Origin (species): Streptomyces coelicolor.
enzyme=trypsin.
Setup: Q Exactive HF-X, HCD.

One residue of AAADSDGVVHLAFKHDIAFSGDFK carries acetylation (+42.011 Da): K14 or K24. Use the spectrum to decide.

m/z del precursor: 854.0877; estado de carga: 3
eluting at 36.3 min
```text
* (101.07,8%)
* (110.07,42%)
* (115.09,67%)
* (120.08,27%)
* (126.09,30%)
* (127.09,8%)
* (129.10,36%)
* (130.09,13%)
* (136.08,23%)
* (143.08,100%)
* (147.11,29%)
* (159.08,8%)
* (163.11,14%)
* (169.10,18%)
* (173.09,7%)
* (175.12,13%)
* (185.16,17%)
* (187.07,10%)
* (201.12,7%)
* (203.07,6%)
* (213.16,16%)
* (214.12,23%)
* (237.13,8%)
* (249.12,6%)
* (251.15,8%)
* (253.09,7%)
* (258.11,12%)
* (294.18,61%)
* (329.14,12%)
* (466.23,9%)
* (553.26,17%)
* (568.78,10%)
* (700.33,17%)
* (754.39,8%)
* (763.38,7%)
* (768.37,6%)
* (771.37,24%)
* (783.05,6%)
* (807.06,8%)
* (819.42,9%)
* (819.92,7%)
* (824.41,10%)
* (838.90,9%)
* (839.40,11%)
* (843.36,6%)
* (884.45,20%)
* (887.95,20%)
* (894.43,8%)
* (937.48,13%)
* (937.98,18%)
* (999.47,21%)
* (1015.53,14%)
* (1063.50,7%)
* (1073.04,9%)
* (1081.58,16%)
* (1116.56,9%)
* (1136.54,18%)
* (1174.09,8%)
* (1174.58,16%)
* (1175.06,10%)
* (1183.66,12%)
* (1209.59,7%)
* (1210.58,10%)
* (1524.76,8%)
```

The modification is placed on K14, which gives AAADSDGVVHLAFK[Acetyl]HDIAFSGDFK. y(1) at 147.11, y(2) at 294.18 and y(7) at 771.37 can be matched with the modification on K14, but not with it on K24.

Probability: 0.99
Annotation: H immonium at 110.07; a(2) at 115.09; F immonium at 120.08; K(ac)-NH3 immonium at 126.09; y(1)-H2O at 129.10; y(1)-NH3 at 130.09; b(2) at 143.08; y(1) at 147.11; int. AD-CO at 159.08; int. AD at 187.07; int. DS at 203.07; b(3) at 214.12; int. VH at 237.13; int. HL at 251.15; int. HD at 253.09; int. AAD at 258.11; y(2) at 294.18; b(4) at 329.14; y(4) at 466.23; y(5) at 553.26; y(10)^2+ at 568.78; y(6) at 700.33; y(7) at 771.37; y(21)^3+ at 783.05; y(14)^2+ at 819.42; b(16)^2+ at 838.90; b(16)^2+ M+1 at 839.40; y(8) at 884.45; y(15)^2+ at 887.95; y(16)^2+ at 937.48; y(16)^2+ M+1 at 937.98; y(9) at 999.47; y(18)^2+ at 1015.53; y(19)^2+ at 1073.04; y(20)^2+ at 1116.56; y(10) at 1136.54; y(22)^2+ at 1209.59; y(13) at 1524.76